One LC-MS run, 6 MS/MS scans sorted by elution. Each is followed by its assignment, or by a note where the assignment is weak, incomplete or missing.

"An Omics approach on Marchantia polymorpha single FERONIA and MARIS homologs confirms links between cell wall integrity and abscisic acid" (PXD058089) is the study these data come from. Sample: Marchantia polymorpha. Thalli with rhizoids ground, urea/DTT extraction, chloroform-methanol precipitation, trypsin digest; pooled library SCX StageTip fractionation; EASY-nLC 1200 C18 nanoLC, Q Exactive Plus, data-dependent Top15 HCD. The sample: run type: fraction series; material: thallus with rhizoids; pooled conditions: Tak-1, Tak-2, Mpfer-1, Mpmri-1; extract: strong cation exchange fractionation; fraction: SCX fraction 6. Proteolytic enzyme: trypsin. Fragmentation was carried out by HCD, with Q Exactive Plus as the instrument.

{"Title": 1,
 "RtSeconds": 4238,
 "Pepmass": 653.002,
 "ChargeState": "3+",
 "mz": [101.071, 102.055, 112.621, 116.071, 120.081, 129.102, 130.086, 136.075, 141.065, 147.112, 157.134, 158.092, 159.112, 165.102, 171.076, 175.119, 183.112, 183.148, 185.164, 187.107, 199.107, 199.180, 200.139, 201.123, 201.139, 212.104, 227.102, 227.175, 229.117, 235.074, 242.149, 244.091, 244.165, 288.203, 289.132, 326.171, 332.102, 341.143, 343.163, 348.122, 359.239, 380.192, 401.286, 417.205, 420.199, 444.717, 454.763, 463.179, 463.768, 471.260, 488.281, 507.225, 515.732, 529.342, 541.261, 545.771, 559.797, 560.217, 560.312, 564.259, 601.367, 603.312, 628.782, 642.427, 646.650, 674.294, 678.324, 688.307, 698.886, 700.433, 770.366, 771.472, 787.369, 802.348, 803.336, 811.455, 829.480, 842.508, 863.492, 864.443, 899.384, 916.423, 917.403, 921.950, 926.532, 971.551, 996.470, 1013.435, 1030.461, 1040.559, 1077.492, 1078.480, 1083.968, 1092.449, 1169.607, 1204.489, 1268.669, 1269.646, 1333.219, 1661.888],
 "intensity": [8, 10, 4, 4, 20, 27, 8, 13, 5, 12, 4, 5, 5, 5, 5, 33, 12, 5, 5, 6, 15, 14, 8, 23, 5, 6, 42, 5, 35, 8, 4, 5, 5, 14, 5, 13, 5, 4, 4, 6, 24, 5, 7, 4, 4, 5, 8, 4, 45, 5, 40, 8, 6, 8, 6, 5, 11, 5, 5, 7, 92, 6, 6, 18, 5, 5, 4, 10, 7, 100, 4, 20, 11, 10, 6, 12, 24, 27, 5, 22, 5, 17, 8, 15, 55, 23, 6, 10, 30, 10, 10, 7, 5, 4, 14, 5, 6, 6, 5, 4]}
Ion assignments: 102.055 = imm E, 158.092 = y(1)-NH3, 175.119 = y(1), 199.107 = internal-PE-CO, 201.123 = a(2), 212.104 = internal-NP, 227.102 = internal-PE, 229.117 = b(2), 244.091 = internal-EN, 288.203 = y(2), 289.132 = internal-C[Carbamidomethyl]K, 326.171 = internal-PEV, 332.102 = internal-NGC[Carbamidomethyl], 341.143 = internal-ENP, 343.163 = b(3), 359.239 = y(3), 454.763 = y(8)-H2O²⁺, 463.768 = y(8)²⁺, 471.260 = y(4)-NH3, 488.281 = y(4), 507.225 = b(9)-NH3²⁺, 515.732 = b(9)²⁺, 560.217 = b(5), 564.259 = b(10)²⁺, 601.367 = y(5), 628.782 = b(11)²⁺, 678.324 = b(12)²⁺, 688.307 = b(6), 698.886 = y(12)²⁺, 700.433 = y(6), 787.369 = b(7), 811.455 = y(7)-H2O, 829.480 = y(7), 864.443 = y(15)²⁺, 899.384 = b(8)-NH3, 916.423 = b(8), 921.950 = y(16)²⁺, 926.532 = y(8), 1013.435 = b(9)-NH3, 1030.461 = b(9), 1040.559 = y(9), 1169.607 = y(10), 1268.669 = y(11)
Best candidate: LDNGC[Carbamidomethyl]KVENPEVLEAIR at M+1
Estimated confidence: firm, 99%
Modified residues: carbamidomethylation on C5
Calculated mass: 1954.9782 Da
Precursor neutral mass: 1955.984 Da (M+1 peak)

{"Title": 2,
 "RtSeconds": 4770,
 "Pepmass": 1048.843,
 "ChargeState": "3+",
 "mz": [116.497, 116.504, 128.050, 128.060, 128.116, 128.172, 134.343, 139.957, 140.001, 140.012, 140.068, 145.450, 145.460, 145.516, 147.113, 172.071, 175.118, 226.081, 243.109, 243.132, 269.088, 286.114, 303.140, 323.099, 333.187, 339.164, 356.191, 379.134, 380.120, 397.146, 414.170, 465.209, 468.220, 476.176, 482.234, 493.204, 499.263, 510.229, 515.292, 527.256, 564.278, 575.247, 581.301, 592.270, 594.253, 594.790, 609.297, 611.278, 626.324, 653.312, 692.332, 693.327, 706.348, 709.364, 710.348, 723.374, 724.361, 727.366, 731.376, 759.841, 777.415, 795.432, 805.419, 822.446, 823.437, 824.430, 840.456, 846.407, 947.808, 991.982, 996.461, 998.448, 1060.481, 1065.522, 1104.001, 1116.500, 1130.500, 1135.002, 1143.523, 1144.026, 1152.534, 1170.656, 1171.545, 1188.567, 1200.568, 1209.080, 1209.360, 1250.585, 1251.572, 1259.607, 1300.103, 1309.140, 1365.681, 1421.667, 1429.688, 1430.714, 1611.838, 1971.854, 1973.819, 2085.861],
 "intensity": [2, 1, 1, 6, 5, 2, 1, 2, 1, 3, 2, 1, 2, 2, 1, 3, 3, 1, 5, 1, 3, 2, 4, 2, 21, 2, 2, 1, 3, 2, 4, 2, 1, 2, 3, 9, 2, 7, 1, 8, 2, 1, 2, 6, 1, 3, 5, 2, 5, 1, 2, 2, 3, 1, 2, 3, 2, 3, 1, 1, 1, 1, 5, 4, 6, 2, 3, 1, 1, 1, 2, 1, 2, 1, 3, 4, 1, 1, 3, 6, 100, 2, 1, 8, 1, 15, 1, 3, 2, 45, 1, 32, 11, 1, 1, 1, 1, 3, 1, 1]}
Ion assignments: 172.071 = b(2), 175.118 = y(1), 243.109 = internal-NQ, 269.088 = b(3)-NH3, 286.114 = b(3), 333.187 = y(3), 356.191 = internal-NQL, 397.146 = b(4)-NH3, 414.170 = b(4), 499.263 = a(5), 510.229 = b(5)-NH3, 527.256 = b(5), 594.790 = y(12)²⁺, 609.297 = b(6)-NH3, 626.324 = b(6), 709.364 = b(7)-H2O, 710.348 = b(7)-NH3, 727.366 = b(7), 759.841 = y(15)²⁺, 822.446 = b(8)-H2O, 823.437 = b(8)-NH3, 840.456 = b(8), 996.461 = y(19)²⁺, 1060.481 = y(21)²⁺, 1104.001 = y(22)²⁺, 1143.523 = y(23)-H2O²⁺, 1144.026 = y(23)-NH3²⁺, 1152.534 = y(23)²⁺, 1171.545 = y(12)-NH3, 1188.567 = y(12), 1200.568 = y(24)-NH3²⁺, 1209.080 = y(24)²⁺, 1250.585 = y(25)-H2O²⁺, 1259.607 = y(25)²⁺, 1309.140 = y(26)²⁺, 1365.681 = y(27)²⁺, 1429.688 = y(28)²⁺
Best candidate: GNNQLVTLPSGALSC[Carbamidomethyl]INTDGTNGRGPTDGTR at M+1
Estimated confidence: good, 90%
Modified residues: carbamidomethylation on C15
Calculated mass: 3142.5062 Da
Precursor neutral mass: 3143.507 Da (M+1 peak)

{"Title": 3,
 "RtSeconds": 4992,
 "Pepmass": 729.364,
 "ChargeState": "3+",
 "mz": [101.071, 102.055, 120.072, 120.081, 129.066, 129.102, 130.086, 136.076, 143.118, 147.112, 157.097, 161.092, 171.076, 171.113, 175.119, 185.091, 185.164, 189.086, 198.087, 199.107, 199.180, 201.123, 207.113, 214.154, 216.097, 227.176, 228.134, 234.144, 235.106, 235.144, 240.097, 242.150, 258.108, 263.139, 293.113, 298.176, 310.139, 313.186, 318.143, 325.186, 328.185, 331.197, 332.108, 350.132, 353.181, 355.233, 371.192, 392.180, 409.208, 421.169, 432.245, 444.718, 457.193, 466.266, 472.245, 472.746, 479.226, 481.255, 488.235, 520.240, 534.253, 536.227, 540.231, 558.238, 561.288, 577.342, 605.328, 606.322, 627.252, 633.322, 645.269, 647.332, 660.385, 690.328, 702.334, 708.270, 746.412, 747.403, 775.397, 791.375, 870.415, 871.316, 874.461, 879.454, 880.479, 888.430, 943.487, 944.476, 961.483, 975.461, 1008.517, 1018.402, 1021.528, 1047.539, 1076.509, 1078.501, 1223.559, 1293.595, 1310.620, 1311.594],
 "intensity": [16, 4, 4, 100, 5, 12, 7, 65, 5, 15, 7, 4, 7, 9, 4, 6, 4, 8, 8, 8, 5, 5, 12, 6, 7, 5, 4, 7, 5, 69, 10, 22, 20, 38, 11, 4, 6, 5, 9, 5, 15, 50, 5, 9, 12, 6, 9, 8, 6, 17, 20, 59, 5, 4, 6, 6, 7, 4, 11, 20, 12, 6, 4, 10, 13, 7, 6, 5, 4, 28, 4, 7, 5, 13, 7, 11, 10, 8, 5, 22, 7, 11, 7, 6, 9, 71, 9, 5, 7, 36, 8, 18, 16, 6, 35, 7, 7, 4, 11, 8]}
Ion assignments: 101.071 = imm Q, 102.055 = imm E, 120.081 = imm F, 129.102 = y(1)-H2O, 130.086 = y(1)-NH3, 136.076 = imm Y, 147.112 = y(1), 157.097 = y(3)-H2O²⁺, 161.092 = internal-TS-CO, 171.076 = internal-TS-H2O, 171.113 = internal-PT-CO, 185.091 = internal-SP, 189.086 = internal-TS, 198.087 = internal-QS-H2O, 199.107 = internal-PT, 199.180 = internal-IL-CO, 207.113 = internal-SF-CO, 214.154 = internal-QI-CO, 216.097 = internal-QS, 227.176 = internal-IL, 234.144 = y(2), 235.106 = internal-SF, 235.144 = a(2), 240.097 = internal-EQ-H2O, 242.150 = internal-QI, 258.108 = internal-EQ, 263.139 = b(2), 293.113 = internal-YE, 313.186 = y(3)-H2O, 331.197 = y(3), 353.181 = internal-EQI-H2O, 355.233 = internal-QIL, 371.192 = internal-EQI, 392.180 = b(3), 421.169 = internal-YEQ, 432.245 = y(4), 444.718 = y(8)²⁺, 457.193 = internal-PTEE, 479.226 = y(9)-H2O²⁺, 488.235 = y(9)²⁺, 520.240 = b(4), 534.253 = internal-YEQI, 558.238 = internal-PTEET, 561.288 = y(5), 605.328 = a(5), 633.322 = b(5), 690.328 = y(6), 746.412 = b(6), 791.375 = y(7), 870.415 = y(8)-H2O, 874.461 = b(7), 888.430 = y(8), 943.487 = b(8)-H2O, 944.476 = b(8)-NH3, 975.461 = y(9), 1076.509 = y(10), 1310.620 = y(12)
Best candidate: VYEQILQSFTSPTEETPSK at M+2
Estimated confidence: firm, 99%
Modified residues: none
Calculated mass: 2183.0634 Da
Organism: Marchantia polymorpha
Precursor neutral mass: 2185.070 Da (M+2 peak)

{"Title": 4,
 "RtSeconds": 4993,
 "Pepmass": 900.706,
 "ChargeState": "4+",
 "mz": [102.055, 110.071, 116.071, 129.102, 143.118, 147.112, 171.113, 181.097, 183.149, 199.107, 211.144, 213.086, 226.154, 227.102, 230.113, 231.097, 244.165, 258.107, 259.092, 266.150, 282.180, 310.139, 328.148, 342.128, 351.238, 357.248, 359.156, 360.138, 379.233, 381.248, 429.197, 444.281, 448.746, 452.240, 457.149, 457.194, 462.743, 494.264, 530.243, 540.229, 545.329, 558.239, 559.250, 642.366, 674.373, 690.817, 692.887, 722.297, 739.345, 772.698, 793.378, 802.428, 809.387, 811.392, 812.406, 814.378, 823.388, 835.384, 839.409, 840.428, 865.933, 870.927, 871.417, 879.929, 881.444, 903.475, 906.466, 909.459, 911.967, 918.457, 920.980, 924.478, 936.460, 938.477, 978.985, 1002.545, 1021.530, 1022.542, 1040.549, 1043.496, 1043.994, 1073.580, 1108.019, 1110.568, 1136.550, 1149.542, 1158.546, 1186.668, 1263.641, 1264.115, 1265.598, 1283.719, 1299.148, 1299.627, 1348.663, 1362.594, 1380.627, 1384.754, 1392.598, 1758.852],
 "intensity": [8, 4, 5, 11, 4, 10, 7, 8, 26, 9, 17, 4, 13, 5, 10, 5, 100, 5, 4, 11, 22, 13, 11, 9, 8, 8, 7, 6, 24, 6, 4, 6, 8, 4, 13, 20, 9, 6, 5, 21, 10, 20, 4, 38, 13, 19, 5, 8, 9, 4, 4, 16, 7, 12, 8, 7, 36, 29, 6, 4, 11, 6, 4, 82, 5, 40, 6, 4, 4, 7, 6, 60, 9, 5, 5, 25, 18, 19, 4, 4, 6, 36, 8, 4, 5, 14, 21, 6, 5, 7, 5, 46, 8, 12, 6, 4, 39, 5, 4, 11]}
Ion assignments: 102.055 = imm E, 110.071 = imm H, 129.102 = y(1)-H2O, 143.118 = internal-AV-CO, 147.112 = y(1), 171.113 = internal-AV, 181.097 = internal-PT-H2O, 183.149 = internal-LP-CO, 199.107 = internal-PT, 211.144 = internal-LP, 213.086 = internal-DP, 226.154 = y(2)-H2O, 227.102 = internal-PE, 230.113 = internal-TQ, 231.097 = internal-ET, 244.165 = y(2), 258.107 = internal-QE, 259.092 = internal-EE, 266.150 = internal-PPA, 282.180 = internal-PAI, 310.139 = internal-DPP, 328.148 = internal-PTE, 342.128 = internal-PED, 357.248 = y(3), 359.156 = internal-TQE, 360.138 = internal-TEE, 379.233 = internal-PPAI, 381.248 = internal-PIAV, 444.281 = y(4), 452.240 = y(8)²⁺, 457.194 = internal-PTEE, 462.743 = b(8)²⁺, 545.329 = y(5), 558.239 = internal-PTEET, 642.366 = y(12)²⁺, 674.373 = y(6), 690.817 = b(12)²⁺, 692.887 = y(13)²⁺, 739.345 = b(13)²⁺, 772.698 = b(21)³⁺, 793.378 = b(7)-H2O, 802.428 = y(7), 811.392 = b(7), 814.378 = b(15)-H2O²⁺, 823.388 = b(15)²⁺, 870.927 = b(16)-H2O²⁺, 871.417 = b(16)-NH3²⁺, 879.929 = b(16)²⁺, 903.475 = y(8), 906.466 = b(8)-H2O, 911.967 = y(17)-H2O²⁺, 920.980 = y(17)²⁺, 924.478 = b(8), 978.985 = b(18)²⁺, 1002.545 = y(9), 1021.530 = b(9), 1022.542 = b(9) iso1, 1043.496 = b(19)²⁺, 1043.994 = b(19)²⁺ iso1, 1073.580 = y(10), 1108.019 = b(20)²⁺, 1149.542 = b(21)-H2O²⁺, 1158.546 = b(21)²⁺, 1186.668 = y(11), 1265.598 = b(11), 1283.719 = y(12), 1348.663 = b(25)²⁺, 1380.627 = b(12), 1384.754 = y(13), 1758.852 = b(16)
Best candidate: HDKETSLLPEDDPPAIPTEETPIAVTQETSIPK at M+1
Estimated confidence: firm, 99%
Modified residues: none
Calculated mass: 3597.7938 Da
Organism: Marchantia polymorpha
Precursor neutral mass: 3598.795 Da (M+1 peak)

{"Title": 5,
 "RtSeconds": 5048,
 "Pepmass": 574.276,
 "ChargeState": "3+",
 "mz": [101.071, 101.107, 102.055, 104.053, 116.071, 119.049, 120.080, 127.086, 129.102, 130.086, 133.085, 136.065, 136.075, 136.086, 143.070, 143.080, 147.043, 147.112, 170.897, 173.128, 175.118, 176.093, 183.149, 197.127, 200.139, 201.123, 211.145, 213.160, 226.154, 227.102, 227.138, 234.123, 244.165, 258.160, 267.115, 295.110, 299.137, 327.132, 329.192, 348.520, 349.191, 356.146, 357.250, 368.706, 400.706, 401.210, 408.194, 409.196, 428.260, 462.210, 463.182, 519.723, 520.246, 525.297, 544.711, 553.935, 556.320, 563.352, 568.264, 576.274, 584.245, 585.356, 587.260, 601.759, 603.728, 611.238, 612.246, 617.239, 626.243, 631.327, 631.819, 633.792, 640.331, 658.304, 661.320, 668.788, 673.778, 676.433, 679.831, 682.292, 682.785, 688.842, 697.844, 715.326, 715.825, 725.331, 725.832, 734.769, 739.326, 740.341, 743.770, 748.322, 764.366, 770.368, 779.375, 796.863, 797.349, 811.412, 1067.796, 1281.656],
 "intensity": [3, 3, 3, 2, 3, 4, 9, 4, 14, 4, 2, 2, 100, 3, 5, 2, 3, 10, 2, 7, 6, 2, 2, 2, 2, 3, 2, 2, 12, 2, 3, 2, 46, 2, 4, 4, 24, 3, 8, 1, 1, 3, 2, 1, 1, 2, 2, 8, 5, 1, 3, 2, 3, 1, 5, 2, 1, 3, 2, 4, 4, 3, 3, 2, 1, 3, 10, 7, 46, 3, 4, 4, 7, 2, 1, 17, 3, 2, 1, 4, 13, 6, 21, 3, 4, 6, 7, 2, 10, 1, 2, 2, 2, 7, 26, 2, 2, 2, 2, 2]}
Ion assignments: 101.071 = imm Q, 101.107 = imm K, 129.102 = y(1)-H2O, 130.086 = y(1)-NH3, 136.075 = imm Y, 147.112 = y(1), 173.128 = internal-IS-CO, 183.149 = internal-IP-CO, 201.123 = internal-IS, 211.145 = internal-IP, 226.154 = y(2)-H2O, 227.138 = y(2)-NH3, 244.165 = y(2), 299.137 = a(2), 327.132 = b(2), 357.250 = y(3), 568.264 = precursor-H2O³⁺, 631.327 = y(12)-H2O²⁺, 631.819 = y(12)-NH3²⁺, 640.331 = y(12)²⁺, 688.842 = y(13)-H2O²⁺, 697.844 = y(13)²⁺, 770.368 = y(14)-H2O²⁺, 779.375 = y(14)²⁺
Best candidate: YYDQAVSGISEIIPK, carrying a calcium ion in place of two protons (+37.947 Da) at an undetermined site
Estimated confidence: tentative, 40%
Precursor neutral mass: 1719.806 Da

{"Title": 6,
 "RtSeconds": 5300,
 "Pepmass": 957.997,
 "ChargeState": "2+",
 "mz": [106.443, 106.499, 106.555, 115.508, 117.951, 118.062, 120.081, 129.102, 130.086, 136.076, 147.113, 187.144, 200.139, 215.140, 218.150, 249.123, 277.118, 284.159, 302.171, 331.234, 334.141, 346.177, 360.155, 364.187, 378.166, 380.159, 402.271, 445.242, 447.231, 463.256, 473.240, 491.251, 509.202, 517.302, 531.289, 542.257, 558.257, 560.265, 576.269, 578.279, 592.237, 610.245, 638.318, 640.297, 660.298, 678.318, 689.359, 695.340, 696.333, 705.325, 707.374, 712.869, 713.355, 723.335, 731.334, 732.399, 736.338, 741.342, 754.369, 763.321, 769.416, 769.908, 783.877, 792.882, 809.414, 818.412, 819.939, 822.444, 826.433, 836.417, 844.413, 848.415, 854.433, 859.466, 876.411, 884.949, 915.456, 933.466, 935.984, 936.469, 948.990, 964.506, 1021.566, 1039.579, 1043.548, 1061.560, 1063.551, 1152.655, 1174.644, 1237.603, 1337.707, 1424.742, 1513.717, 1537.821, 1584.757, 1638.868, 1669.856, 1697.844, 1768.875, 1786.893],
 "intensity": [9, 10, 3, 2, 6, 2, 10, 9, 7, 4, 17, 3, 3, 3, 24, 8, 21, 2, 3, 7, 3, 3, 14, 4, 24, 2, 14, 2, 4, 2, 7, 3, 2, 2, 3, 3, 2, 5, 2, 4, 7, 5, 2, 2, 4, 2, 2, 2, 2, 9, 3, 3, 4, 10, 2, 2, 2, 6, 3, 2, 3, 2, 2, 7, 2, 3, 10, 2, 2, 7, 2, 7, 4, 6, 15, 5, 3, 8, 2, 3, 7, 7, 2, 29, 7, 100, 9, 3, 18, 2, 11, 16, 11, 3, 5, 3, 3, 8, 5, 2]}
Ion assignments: 120.081 = imm F, 129.102 = y(1)-H2O, 130.086 = y(1)-NH3, 136.076 = imm Y, 147.113 = y(1), 187.144 = internal-TL-CO, 200.139 = y(2)-H2O, 215.140 = internal-TL, 218.150 = y(2), 249.123 = a(2), 277.118 = b(2), 284.159 = internal-TLS-H2O, 302.171 = internal-TLS, 331.234 = y(3), 346.177 = internal-LSY-H2O, 360.155 = b(3)-H2O, 364.187 = internal-LSY, 378.166 = b(3), 402.271 = y(4), 463.256 = a(4), 473.240 = b(4)-H2O, 491.251 = b(4), 531.289 = y(10)²⁺, 578.279 = b(5), 660.298 = internal-PPLSQD[Cation:Na], 712.869 = y(13)²⁺, 713.355 = a(6), 723.335 = b(6)-H2O, 741.342 = b(6), 754.369 = y(7), 769.416 = y(14)²⁺, 819.939 = y(15)²⁺, 826.433 = a(7), 836.417 = b(7)-H2O, 854.433 = b(7), 933.466 = b(8)-H2O, 948.990 = precursor-H2O²⁺, 964.506 = y(9), 1043.548 = y(10)-H2O, 1061.560 = y(10), 1174.644 = y(11), 1337.707 = y(12), 1424.742 = y(13), 1513.717 = b(13), 1537.821 = y(14), 1584.757 = b(14), 1638.868 = y(15), 1697.844 = b(15), 1768.875 = b(16)
Best candidate: FETLSYLPPLSQDALAK and a sodium ion in place of a proton (+21.982 Da), position not fixed by the fragments
Estimated confidence: good, 90%
Precursor neutral mass: 1913.979 Da